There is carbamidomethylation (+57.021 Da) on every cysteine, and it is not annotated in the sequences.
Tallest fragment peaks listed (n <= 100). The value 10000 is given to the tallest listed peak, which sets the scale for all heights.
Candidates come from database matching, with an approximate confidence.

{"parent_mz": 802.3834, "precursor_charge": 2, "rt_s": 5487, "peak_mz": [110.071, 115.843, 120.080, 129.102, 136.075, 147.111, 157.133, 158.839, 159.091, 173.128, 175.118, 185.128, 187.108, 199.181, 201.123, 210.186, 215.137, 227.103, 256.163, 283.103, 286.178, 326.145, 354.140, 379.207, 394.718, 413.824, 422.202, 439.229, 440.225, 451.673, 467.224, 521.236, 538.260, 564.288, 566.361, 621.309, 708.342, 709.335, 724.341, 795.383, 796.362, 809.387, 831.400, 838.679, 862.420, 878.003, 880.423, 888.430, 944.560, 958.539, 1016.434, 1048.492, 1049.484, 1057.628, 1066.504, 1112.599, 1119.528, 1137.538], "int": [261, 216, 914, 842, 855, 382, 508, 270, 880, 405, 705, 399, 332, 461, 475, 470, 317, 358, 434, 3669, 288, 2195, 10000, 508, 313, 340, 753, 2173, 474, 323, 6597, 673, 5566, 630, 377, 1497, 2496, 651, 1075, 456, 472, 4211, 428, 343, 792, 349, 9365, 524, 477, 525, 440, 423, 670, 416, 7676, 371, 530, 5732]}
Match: [Gln->pyro-Glu]-QGNALAWATSGGQGFR - secure
Mods: cyclisation to pyroglutamate on the N-terminus
Molecular formula: C70H102N22O22
Calculated mass: 1602.7539 Da
Backbone bonds with an ion: 11 of 15
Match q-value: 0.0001
Precursor neutral mass: 1602.752 Da
Stretches of unproven order: Q1-N3, G12-Q13, G14-F15
Assigned peaks:
354.140 → b4
880.423 → y9
1066.504 → y10
467.224 → b5
1137.538 → y11
538.260 → b6
809.387 → y8
283.103 → b3
708.342 → y7
326.145 → a4
439.229 → a5
621.309 → y6
724.341 → b7
120.080 → imm(F)
159.091 → imm(W)
862.420 → y9-H2O
175.118 → y1
521.236 → b6-NH3
1049.484 → y10-NH3
564.288 → y5
1119.528 → y11-H2O
157.133 → int(AL-CO)
379.207 → y3
795.383 → b8
256.163 → int(ALA)
1048.492 → y10-H2O
185.128 → int(AL)

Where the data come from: Enzyme used for proteolysis: trypsin. Note that the data were acquired on LTQ Orbitrap with HCD fragmentation.